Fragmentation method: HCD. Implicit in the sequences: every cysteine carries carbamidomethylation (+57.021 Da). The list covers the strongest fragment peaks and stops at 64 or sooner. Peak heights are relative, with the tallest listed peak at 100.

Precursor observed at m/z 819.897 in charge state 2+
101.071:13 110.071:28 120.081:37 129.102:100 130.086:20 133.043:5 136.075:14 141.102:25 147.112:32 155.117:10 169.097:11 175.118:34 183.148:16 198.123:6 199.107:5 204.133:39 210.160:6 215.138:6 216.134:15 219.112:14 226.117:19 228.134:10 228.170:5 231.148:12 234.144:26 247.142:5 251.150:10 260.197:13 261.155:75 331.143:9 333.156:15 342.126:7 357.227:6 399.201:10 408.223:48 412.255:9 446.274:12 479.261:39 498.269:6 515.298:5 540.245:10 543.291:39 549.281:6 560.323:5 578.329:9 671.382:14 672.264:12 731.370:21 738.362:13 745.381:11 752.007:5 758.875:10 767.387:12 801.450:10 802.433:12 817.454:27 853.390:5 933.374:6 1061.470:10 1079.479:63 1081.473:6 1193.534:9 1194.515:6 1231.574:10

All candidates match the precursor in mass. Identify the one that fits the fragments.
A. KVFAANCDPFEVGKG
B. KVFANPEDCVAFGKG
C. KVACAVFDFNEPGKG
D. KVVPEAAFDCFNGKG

Chosen: B (KVFANPEDCVAFGKG). Number of matched b and y ions: 5 for A, 15 for B, 3 for C and 4 for D.

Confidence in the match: 0.99
Labelled peaks: 120.08 [imm F], 133.04 [imm C(cam)], 204.13 [y2], 210.16 [b2-H2O], 228.17 [b2], 261.16 [y3], 331.14 [internal-CVA], 333.16 [internal-FAN], 357.23 [b3-H2O], 408.22 [y4], 446.27 [b4], 479.26 [y5], 540.25 [y10++], 543.29 [b5-NH3], 560.32 [b5], 578.33 [y6], 672.26 [internal-PEDCVA], 738.36 [y7], 853.39 [y8], 1061.47 [b9], 1079.48 [y10], 1193.53 [y11], 1231.57 [b11]